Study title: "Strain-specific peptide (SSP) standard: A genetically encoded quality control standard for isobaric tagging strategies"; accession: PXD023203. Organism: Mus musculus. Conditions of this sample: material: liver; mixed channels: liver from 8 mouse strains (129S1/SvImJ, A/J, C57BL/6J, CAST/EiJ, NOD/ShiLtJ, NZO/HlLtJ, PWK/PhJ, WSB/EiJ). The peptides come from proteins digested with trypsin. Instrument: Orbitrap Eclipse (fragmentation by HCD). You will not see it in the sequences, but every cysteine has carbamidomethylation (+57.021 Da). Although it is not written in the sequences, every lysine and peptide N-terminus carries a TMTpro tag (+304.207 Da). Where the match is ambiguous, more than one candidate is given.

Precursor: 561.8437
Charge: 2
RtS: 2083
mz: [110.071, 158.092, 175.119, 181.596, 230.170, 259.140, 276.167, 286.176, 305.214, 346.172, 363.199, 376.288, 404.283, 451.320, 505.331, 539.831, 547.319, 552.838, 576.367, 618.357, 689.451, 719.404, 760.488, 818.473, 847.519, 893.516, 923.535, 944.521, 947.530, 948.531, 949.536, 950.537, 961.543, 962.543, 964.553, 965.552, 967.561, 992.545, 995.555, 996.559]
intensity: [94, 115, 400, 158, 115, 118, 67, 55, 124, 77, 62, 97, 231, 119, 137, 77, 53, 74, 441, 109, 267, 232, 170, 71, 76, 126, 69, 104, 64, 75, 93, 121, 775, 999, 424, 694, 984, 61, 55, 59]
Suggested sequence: VTALASTR
Chance of being right: 99%
Formula: C42[13C]7H88N12[15N]2O15
Monoisotopic mass: 1121.6729 Da
Share of listed intensity explained: 35%
Cleavages seen: 7 of 7
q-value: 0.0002
Organism: Mus musculus
Precursor neutral mass: 1121.673 Da
Residues whose order the peaks leave open: none
Interpreted peaks:
m/z 175.119: y1
m/z 276.167: y2
m/z 363.199: y3
m/z 547.319: y5
m/z 618.357: y6
m/z 719.404: y7
m/z 404.283: b1
m/z 505.331: b2
m/z 576.367: b3
m/z 689.451: b4
m/z 760.488: b5
m/z 847.519: b6
m/z 158.092: y1-17
m/z 259.140: y2-17
m/z 346.172: y3-17
m/z 376.288: a1
m/z 552.838: precursor-18^2+
m/z 286.176: internal TAL
m/z 305.214: intact tag